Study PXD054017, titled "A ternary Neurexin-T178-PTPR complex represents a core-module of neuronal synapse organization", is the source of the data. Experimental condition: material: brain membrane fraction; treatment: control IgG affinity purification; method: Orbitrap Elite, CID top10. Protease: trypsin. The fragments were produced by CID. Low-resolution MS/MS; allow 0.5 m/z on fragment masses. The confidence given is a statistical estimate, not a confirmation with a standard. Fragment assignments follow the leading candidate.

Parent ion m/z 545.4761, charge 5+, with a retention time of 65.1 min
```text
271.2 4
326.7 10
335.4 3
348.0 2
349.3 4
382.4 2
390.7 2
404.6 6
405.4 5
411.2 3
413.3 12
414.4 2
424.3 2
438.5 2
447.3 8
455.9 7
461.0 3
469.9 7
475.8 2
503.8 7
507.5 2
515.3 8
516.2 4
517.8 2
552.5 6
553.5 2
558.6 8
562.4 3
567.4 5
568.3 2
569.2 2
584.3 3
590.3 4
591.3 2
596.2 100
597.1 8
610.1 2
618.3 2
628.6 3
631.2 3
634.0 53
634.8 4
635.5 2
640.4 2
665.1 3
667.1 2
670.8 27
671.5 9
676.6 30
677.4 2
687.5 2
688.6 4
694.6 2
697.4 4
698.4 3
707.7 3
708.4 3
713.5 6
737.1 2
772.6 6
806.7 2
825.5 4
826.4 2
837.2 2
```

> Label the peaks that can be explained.
411.2: y3
413.3: b7++
515.3: y13+++
567.4: y5
569.2: b5
596.2: y15+++
634.0: y16+++
697.4: b6

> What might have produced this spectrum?
ASHC(+57.02)IQQILEAVLHC(+57.02)HQMGVVHR
Reliability: very high, 99%